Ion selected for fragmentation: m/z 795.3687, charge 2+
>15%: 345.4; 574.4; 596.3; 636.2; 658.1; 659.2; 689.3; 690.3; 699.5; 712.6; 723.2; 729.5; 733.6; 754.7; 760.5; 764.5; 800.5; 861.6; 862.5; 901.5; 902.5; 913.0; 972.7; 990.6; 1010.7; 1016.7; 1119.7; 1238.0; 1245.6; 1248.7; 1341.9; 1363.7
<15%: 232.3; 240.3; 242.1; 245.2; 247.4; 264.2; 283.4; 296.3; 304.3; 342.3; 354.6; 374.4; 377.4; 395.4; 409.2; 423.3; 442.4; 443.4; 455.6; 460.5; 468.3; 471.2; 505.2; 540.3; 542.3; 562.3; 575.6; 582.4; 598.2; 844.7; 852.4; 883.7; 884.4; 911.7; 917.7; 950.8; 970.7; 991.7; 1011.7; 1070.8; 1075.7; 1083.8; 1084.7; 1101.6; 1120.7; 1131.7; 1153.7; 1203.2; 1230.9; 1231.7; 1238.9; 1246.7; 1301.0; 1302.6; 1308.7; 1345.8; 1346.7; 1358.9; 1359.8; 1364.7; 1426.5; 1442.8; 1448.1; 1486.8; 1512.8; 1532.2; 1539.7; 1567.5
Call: none found

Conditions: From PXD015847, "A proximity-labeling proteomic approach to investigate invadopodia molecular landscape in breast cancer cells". The sample was obtained from Homo sapiens. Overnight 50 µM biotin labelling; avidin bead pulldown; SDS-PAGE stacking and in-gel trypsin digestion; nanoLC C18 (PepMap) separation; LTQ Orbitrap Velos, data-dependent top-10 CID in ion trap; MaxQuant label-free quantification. Sample conditions: strain: MDA-MB-231; material: cells; extract: avidin pulldown of biotinylated proteins. Protein cleavage by trypsin. The mass spectrometer was LTQ Orbitrap Velos. Fragment m/z values are accurate only to about 0.5.